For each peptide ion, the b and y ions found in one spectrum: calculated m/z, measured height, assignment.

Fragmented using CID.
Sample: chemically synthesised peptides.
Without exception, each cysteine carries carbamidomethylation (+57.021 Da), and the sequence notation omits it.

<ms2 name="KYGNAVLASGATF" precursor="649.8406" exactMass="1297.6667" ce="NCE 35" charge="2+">
<x>267.134 292.166 317.171 338.171 373.713 395.193 409.232 452.748 463.230 481.259 482.225 516.777 534.267 553.262 567.301 633.336 666.346 746.420 765.414 817.457 836.451 904.489 950.494 961.510 1007.516 1032.547 1133.595 1170.579</x>
<ab>39 2 12 4 2 7 1 2 5 11 42 25 20 69 100 100 44 79 20 93 13 40 2 12 5 99 21 1</ab>
<assignment>"y2" "b2" "b6^2" "y3" "b7^2" "y4" "b8^2" "b9^2" "b4" "b10^2" "y5" "b11^2" "b5" "y6" "b12^2" "b6" "y7" "b7" "y8" "b8" "y9" "b9" "y10" "b10" "y11" "b11" "b12" "y12"</assignment>
</ms2>

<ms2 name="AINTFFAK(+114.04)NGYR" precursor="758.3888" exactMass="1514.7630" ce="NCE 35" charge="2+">
<x>299.171 338.182 395.204 400.219 411.714 485.249 504.269 509.247 547.287 558.783 561.291 589.801 609.307 666.328 671.333 694.356 722.870 751.385 765.393 822.422 969.490 1007.531 1116.558 1121.574 1178.595 1217.606 1331.649 1341.659</x>
<ab>6 9 11 11 2 9 7 44 15 9 5 9 13 54 3 20 17 26 4 51 100 22 30 7 4 12 6 6</ab>
<assignment>"b3" "y2" "y3" "b4" "y6^2" "y7^2" "b8^2" "y4" "b5" "y8^2" "b9^2" "b10^2" "y9^2" "y10^2" "b11^2" "b6" "y11^2" "y5" "b7" "y6" "y7" "b8" "y8" "b9" "b10" "y9" "y10" "b11"</assignment>
</ms2>

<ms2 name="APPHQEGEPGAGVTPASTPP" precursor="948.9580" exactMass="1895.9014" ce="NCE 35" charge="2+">
<x>314.171 472.240 569.293 614.291 660.310 664.815 670.341 713.341 717.331 748.860 792.376 816.387 842.900 846.374 864.913 891.426 943.427 954.489 1000.448 1051.542 1071.485 1128.507 1180.584 1227.575 1237.606 1328.623 1425.676 1496.713 1583.745 1684.792</x>
<ab>2 19 15 3 4 1 7 19 2 5 4 2 45 42 26 100 5 1 4 40 4 2 1 17 3 16 41 3 5 48</ab>
<assignment>"y3" "y5" "y6" "b13^2" "b6" "b14^2" "y7" "b15^2" "b7" "b16^2" "b17^2" "y17^2" "b18^2" "b8" "y18^2" "b19^2" "b9" "y11" "b10" "y12" "b11" "b12" "y13" "b13" "y14" "b14" "b15" "b16" "b17" "b18"</assignment>
</ms2>

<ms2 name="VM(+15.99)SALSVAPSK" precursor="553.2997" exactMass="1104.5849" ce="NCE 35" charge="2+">
<x>234.145 247.111 331.198 334.143 386.732 402.235 405.180 501.303 503.766 518.264 588.335 605.296 701.419 704.365 772.456 775.402 859.488 1006.524</x>
<ab>2 18 35 8 9 27 7 11 15 9 30 2 28 5 15 5 100 2</ab>
<assignment>"y2" "b2" "y3" "b3" "y8^2" "y4" "b4" "y5" "y10^2" "b5" "y6" "b6" "y7" "b7" "y8" "b8" "y9" "y10"</assignment>
</ms2>

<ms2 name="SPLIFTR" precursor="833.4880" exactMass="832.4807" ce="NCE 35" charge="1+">
<x>276.167 298.176 411.260 423.235 536.319 558.329 649.403 659.376 746.456</x>
<ab>7 100 72 26 27 80 59 31 27</ab>
<assignment>"y2" "b3" "b4" "y3" "y4" "b5" "y5" "b6" "y6"</assignment>
</ms2>

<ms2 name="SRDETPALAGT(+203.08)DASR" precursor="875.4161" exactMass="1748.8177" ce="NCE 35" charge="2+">
<x>262.151 333.188 359.167 448.215 471.238 488.210 581.291 589.258 686.310 696.336 744.844 752.342 753.850 757.348 809.364 831.900 870.432 941.469 993.485 998.490 1064.522 1161.575 1262.622 1302.617 1391.665 1417.644 1488.681 1506.692 1575.713</x>
<ab>2 54 20 5 1 36 3 14 2 2 3 11 5 14 21 29 1 15 5 2 2 26 39 2 23 100 10 21 4</ab>
<assignment>"y2" "y3" "b3" "y4" "b9^2" "b4" "y10^2" "b5" "b6" "y12^2" "b13^2" "y5" "y13^2" "b7" "y6" "y14^2" "b8" "b9" "y8" "b10" "y9" "y10" "y11" "b11" "y12" "b12" "b13" "y13" "b14"</assignment>
</ms2>

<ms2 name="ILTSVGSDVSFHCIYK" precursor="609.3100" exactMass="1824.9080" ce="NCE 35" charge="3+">
<x>227.175 434.213 514.324 527.263 571.345 583.291 584.776 628.292 656.803 658.377 706.337 720.350 749.853 800.377 856.919</x>
<ab>5 1 2 6 2 1 2 2 23 2 8 1 14 100 6</ab>
<assignment>"b2" "y6^2" "b5" "y8^2" "b6" "y4" "y9^2" "y10^2" "y11^2" "b7" "y12^2" "y5" "y13^2" "y14^2" "y15^2"</assignment>
</ms2>

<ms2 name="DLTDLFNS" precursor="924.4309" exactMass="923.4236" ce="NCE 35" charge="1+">
<x>367.161 445.193 480.245 558.277 595.272 696.320 705.345 809.404 819.388</x>
<ab>2 6 3 44 4 11 100 2 59</ab>
<assignment>"y3" "b4" "y4" "b5" "y5" "y6" "b6" "y7" "b7"</assignment>
</ms2>

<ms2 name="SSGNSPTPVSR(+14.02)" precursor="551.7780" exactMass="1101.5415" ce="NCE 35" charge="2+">
<x>175.071 189.135 276.167 335.698 346.136 379.214 433.168 436.235 464.746 472.288 508.262 530.221 573.336 631.268 670.388 757.420 827.389 871.463 914.421 928.485</x>
<ab>2 2 6 3 8 3 22 1 9 23 3 2 3 7 100 25 3 3 2 2</ab>
<assignment>"b2" "y1" "y2" "y6^2" "b4" "y7^2" "b5" "y8^2" "y9^2" "y4" "y10^2" "b6" "y5" "b7" "y6" "y7" "b9" "y8" "b10" "y9"</assignment>
</ms2>

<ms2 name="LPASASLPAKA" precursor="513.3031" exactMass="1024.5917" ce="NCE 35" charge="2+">
<x>211.144 218.150 282.181 329.200 369.213 372.716 386.240 408.235 440.250 456.761 468.779 499.324 527.282 586.356 640.366 657.393 744.425 808.456 815.462 912.515</x>
<ab>6 3 3 3 4 2 17 3 9 100 14 9 4 14 14 7 13 18 24 7</ab>
<assignment>"b2" "y2" "b3" "y7^2" "b4" "y8^2" "y4" "y9^2" "b5" "y10^2" "b10^2" "y5" "b6" "y6" "b7" "y7" "y8" "b9" "y9" "y10"</assignment>
</ms2>

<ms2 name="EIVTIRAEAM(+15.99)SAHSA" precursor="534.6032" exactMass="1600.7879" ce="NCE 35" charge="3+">
<x>243.134 310.129 314.146 342.202 345.647 356.721 385.183 410.169 445.687 456.761 472.215 492.280 523.738 556.334 580.280 619.250 630.804 644.832 680.338 690.288 712.435 713.361 756.877 819.330 890.367</x>
<ab>3 2 7 4 5 6 4 1 5 1 9 6 63 5 29 8 100 1 45 14 1 1 4 1 2</ab>
<assignment>"b2" "y6^2" "y3" "b3" "y7^2" "b6^2" "y4" "y8^2" "y9^2" "b8^2" "y5" "b9^2" "y10^2" "b5" "y11^2" "y6" "y12^2" "b12^2" "y13^2" "y7" "b6" "b13^2" "b14^2" "y8" "y9"</assignment>
</ms2>

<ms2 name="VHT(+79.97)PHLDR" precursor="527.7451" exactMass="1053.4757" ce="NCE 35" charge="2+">
<x>175.119 237.135 290.146 403.230 418.149 478.211 515.201 540.289 637.342 652.260 818.356 880.371</x>
<ab>3 16 2 3 7 100 3 2 28 1 6 3</ab>
<assignment>"y1" "b2" "y2" "y3" "b3" "y7^2" "b4" "y4" "y5" "b5" "y6" "b7"</assignment>
</ms2>

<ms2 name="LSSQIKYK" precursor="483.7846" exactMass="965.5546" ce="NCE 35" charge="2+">
<x>147.113 201.123 310.176 329.200 340.211 383.727 410.732 416.214 427.243 438.271 529.298 551.355 657.393 679.414 766.446 820.456 853.478</x>
<ab>6 25 32 2 2 95 1 11 96 23 18 34 6 25 100 27 35</ab>
<assignment>"y1" "b2" "y2" "b6^2" "y5^2" "y6^2" "b7^2" "b4" "y7^2" "y3" "b5" "y4" "b6" "y5" "y6" "b7" "y7"</assignment>
</ms2>